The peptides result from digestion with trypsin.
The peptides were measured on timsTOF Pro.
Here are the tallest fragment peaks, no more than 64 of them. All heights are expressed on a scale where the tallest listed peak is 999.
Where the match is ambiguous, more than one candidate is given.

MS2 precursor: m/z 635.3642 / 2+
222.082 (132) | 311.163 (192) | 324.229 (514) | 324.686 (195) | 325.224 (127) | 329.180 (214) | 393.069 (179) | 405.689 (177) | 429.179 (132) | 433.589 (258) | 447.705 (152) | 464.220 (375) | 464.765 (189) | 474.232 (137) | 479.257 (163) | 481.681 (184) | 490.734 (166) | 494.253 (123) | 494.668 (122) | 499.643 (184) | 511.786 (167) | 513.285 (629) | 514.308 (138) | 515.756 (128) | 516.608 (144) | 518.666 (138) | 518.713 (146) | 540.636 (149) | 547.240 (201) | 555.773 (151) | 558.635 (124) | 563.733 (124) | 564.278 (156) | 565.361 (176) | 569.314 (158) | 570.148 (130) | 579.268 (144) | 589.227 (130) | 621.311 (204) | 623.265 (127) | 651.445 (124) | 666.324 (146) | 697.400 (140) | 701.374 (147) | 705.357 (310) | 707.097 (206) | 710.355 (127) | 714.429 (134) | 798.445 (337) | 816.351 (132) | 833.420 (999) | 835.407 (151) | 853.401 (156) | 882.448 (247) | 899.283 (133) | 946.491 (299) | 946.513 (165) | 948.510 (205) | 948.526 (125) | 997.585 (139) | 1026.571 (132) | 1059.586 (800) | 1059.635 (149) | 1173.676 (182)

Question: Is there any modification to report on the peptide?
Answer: Negative.

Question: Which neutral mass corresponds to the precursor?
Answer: Subtract 1.00728 from the m/z and multiply the result by 2: 1268.714 Da.

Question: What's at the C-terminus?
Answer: R, arginine.

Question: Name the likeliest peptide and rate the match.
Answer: PLLLQQISAMR [confident, 99%]

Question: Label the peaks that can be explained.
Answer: 324.23 = b3; 329.18 = internal-QIS; 464.22 = y4; 565.36 = b5; 705.36 = y6; 833.42 = y7; 946.51 = y8; 1059.59 = y9

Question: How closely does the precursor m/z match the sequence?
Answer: Compared with the calculated m/z (635.3710), the error amounts to -10.7 ppm.

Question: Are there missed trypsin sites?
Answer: Zero missed sites.

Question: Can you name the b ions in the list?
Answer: b3 and b5.